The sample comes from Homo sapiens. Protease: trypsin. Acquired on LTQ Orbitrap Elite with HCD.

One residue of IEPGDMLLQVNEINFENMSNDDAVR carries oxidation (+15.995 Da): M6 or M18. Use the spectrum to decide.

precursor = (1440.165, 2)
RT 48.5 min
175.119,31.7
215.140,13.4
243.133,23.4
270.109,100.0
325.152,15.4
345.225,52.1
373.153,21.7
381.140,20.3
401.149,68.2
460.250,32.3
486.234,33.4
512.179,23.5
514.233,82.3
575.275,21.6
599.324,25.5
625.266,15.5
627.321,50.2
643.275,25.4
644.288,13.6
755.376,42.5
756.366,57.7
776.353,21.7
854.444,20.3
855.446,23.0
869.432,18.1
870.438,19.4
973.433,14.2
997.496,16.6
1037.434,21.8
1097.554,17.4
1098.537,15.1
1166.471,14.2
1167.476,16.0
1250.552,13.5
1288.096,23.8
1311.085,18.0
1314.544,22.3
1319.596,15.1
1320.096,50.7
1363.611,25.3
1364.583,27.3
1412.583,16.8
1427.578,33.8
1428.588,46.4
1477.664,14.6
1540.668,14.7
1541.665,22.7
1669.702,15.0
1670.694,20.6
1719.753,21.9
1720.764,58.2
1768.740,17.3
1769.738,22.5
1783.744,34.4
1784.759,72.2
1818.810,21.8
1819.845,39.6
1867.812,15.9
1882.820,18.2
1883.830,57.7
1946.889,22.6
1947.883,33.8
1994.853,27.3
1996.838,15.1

ion(s): b7 at 756.366, y12 at 1427.578 and y15 at 1783.744 | fits: M18 | does not fit: M6. Assigned site M18: IEPGDMLLQVNEINFENM[+15.9949]SNDDAVR.

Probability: 0.99
Peak labels:
175.119: y1
215.140: a2
243.133: b2
270.109: int PGD
345.225: y3
401.149: int PGDM
460.250: y4
514.233: int PGDML
575.275: y5
625.266: b6-H2O
643.275: b6
756.366: b7
776.353: y7
869.432: b8
870.438: b8 isotope
973.433: y9-CH4SO
997.496: b9
1037.434: y9
1166.471: y10
1167.476: y10 isotope
1427.578: y12
1428.588: y12 isotope
1540.668: y13
1541.665: y13 isotope
1669.702: y14
1670.694: y14 isotope
1719.753: y15-CH4SO
1783.744: y15
1784.759: y15 isotope
1818.810: y16-CH4SO
1882.820: y16
1946.889: y17-CH4SO
1947.883: y17-CH4SO isotope